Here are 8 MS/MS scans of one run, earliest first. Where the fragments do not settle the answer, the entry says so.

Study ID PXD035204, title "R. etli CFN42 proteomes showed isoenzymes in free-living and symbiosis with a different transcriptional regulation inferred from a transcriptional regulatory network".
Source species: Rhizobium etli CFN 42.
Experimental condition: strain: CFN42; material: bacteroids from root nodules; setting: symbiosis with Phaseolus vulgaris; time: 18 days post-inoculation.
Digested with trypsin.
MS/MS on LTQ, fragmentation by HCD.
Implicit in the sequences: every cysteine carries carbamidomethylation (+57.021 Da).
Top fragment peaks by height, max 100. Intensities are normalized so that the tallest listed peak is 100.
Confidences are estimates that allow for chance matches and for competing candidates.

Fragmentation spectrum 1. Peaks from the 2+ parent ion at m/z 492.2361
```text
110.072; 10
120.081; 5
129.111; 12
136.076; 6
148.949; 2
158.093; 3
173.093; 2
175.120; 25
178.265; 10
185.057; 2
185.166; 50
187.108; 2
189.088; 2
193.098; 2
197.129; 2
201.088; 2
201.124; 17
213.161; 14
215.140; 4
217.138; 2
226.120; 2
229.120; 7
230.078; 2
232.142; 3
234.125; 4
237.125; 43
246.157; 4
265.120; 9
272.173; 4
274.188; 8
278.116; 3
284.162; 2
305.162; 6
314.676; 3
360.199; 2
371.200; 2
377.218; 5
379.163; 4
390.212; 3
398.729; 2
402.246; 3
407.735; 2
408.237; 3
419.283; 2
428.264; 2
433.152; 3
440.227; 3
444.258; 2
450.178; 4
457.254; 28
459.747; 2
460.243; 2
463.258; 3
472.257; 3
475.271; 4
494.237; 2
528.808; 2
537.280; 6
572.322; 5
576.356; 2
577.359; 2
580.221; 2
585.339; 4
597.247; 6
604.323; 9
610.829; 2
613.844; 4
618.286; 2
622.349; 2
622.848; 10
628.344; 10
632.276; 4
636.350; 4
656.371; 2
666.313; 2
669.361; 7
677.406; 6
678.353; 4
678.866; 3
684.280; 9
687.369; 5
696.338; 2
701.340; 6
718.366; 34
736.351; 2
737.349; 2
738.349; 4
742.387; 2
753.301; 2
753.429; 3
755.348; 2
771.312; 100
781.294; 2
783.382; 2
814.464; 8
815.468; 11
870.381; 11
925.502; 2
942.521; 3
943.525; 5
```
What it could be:
  LVSSFCDR (highly likely)
Chemical formula: C41H66N12O14S; Share of listed intensity explained: 35%; Bonds covered: 6 of 7; Protein match: Dipeptide ABC transporter, ATP-binding protein (dppDch3, Q2K347)
Fragment matches: 120.081 is immonium F, 158.093 is y1-NH3, 175.120 is y1, 185.166 is a2, 213.161 is b2, 433.152 is y3-NH3, 450.178 is y3, 580.221 is y4-NH3, 597.247 is y4, 684.280 is y5, 753.301 is y6-H2O, 771.312 is y6, 870.381 is y7
Another precursor seems to contribute: TYNFPQGR, charge 2, m/z 491.74; its peaks: 232.142 is y2, 265.120 is b2, 360.199 is y3, 379.163 is b3, 457.254 is y4, 604.323 is y5, 718.366 is y6

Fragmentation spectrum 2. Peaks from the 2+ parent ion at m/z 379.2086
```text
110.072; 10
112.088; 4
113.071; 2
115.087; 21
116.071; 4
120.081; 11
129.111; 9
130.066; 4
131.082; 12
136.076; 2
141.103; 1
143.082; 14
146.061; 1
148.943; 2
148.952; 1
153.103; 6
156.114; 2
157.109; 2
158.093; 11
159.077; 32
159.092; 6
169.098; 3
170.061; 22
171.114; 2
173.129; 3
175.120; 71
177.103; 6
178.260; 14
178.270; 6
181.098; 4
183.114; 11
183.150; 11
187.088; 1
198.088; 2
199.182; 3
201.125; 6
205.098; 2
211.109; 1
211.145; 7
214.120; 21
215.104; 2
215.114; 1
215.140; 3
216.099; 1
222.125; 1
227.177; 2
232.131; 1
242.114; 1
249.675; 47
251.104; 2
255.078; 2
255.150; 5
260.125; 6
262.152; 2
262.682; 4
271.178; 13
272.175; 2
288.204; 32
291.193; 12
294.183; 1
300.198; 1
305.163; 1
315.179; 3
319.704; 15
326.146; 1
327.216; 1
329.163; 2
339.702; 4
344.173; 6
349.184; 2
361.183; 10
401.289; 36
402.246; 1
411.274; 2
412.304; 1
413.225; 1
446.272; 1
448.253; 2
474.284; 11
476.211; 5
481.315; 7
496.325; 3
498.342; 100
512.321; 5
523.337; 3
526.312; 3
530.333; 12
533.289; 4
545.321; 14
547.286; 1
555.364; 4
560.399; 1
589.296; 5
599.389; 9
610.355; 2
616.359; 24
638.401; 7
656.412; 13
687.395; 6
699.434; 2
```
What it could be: no reliable match

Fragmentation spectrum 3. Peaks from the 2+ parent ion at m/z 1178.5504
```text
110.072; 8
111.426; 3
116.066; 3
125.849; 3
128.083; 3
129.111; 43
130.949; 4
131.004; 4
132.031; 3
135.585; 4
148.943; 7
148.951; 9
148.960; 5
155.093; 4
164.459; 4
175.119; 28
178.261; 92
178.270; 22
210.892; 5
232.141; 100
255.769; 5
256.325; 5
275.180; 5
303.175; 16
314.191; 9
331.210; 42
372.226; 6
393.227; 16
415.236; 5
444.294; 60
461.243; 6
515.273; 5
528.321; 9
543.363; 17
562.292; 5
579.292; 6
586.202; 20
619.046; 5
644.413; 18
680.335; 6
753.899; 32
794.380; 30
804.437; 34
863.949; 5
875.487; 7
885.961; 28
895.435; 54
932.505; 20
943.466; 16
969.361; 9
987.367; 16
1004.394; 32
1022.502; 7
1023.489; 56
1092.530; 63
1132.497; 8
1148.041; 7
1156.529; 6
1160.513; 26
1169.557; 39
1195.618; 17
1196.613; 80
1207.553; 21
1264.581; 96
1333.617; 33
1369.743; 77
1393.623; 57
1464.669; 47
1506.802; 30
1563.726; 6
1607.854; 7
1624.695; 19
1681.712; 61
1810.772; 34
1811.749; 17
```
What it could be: unknown

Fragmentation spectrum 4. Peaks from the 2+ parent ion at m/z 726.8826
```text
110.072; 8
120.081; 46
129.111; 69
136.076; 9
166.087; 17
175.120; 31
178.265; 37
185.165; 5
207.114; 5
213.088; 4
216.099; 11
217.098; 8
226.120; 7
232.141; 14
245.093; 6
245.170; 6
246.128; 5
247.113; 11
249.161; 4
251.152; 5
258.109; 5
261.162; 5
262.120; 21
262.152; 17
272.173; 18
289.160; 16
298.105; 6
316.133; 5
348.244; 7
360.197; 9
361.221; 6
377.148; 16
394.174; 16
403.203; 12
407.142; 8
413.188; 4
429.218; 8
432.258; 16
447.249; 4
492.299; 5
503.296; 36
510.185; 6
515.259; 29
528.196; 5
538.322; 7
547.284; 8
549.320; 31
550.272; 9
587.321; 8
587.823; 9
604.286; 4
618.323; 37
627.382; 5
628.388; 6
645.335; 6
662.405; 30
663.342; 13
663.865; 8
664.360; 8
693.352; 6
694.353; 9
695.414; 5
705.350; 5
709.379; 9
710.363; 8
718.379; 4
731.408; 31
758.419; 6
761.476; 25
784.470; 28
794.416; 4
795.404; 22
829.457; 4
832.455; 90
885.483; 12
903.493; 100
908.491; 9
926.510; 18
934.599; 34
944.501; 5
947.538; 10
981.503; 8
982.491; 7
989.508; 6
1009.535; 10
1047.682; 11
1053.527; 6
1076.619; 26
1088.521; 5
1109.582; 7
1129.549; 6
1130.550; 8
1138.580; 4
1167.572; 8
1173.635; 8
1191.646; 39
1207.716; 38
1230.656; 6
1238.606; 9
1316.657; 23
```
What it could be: unknown

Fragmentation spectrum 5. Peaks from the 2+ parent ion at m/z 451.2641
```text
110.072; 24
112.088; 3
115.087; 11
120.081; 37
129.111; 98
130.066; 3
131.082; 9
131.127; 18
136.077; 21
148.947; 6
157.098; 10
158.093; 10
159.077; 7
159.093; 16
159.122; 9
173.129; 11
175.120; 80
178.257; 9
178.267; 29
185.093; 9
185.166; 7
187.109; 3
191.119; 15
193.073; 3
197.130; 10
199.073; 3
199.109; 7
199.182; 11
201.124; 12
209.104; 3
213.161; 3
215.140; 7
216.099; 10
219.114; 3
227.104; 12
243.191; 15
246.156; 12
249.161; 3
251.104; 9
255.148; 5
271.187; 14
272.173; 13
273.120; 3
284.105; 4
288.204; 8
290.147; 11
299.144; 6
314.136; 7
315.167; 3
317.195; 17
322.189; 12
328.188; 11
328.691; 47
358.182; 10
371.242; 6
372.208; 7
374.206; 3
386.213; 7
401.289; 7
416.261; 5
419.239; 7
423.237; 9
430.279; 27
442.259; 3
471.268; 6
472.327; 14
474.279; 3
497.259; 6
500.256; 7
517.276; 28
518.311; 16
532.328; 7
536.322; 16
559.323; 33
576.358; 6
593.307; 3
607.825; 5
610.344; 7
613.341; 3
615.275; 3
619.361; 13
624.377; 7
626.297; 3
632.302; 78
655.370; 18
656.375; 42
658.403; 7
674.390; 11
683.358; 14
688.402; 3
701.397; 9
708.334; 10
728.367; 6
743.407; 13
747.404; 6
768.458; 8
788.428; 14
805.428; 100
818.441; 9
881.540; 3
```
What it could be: unassigned

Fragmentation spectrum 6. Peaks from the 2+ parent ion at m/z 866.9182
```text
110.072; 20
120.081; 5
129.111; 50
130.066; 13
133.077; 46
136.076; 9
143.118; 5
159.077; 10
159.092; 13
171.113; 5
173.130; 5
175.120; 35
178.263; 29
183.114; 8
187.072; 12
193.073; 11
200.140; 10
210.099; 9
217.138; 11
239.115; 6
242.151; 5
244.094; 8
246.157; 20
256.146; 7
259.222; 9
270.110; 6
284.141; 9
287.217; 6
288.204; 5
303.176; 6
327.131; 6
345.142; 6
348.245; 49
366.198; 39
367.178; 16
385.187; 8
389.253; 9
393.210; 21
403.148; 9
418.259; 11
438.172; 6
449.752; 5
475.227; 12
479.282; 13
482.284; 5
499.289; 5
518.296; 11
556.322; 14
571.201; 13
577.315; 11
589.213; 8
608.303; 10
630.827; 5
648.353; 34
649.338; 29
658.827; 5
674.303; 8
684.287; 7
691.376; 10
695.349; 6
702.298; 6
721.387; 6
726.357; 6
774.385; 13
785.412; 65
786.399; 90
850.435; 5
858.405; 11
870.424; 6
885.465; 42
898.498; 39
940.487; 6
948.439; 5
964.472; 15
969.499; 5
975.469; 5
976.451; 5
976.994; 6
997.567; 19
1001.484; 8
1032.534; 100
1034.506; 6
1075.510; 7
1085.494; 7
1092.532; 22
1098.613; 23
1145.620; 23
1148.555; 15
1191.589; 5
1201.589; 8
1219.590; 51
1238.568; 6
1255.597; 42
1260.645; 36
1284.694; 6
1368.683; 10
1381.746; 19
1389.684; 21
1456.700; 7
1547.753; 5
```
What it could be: unassigned

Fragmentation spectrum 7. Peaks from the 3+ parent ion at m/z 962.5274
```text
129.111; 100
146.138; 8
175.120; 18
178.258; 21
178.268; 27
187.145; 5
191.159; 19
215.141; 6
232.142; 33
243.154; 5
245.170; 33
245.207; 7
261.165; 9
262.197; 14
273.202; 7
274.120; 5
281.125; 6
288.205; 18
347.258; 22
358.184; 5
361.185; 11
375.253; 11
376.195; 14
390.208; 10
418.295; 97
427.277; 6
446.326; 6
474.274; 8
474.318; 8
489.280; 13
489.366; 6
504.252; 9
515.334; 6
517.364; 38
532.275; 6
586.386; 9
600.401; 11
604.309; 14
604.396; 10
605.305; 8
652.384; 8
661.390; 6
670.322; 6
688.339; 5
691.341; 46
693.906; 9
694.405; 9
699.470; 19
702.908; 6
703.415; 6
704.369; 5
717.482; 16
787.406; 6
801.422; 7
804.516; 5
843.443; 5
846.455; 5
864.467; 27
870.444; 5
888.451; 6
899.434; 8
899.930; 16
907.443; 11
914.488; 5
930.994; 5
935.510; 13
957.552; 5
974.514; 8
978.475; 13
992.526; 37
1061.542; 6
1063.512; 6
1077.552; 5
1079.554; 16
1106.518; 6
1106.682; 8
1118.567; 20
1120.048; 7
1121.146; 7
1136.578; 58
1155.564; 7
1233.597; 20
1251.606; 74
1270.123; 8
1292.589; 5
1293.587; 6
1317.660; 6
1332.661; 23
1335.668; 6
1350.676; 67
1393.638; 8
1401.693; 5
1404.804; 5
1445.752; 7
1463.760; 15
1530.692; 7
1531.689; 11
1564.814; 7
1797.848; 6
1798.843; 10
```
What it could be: no confident match

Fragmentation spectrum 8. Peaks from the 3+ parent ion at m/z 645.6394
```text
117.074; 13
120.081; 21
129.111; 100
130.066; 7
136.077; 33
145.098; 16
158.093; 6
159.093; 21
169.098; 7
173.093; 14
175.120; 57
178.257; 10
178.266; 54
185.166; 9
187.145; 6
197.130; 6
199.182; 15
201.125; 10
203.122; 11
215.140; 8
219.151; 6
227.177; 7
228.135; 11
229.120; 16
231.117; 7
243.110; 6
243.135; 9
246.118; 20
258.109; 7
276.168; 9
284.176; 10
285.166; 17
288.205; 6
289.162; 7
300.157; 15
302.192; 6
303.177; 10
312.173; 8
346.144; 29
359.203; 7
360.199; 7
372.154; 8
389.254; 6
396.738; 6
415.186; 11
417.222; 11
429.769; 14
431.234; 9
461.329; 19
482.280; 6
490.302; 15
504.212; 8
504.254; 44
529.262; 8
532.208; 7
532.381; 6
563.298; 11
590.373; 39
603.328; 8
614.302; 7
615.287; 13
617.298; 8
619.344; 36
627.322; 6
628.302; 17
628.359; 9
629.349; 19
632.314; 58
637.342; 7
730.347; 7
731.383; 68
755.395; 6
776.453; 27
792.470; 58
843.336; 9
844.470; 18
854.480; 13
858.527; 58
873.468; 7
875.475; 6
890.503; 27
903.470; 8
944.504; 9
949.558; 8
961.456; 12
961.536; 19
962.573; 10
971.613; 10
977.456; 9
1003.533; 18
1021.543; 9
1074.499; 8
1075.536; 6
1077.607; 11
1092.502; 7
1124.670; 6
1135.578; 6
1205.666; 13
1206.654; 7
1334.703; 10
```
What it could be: unidentified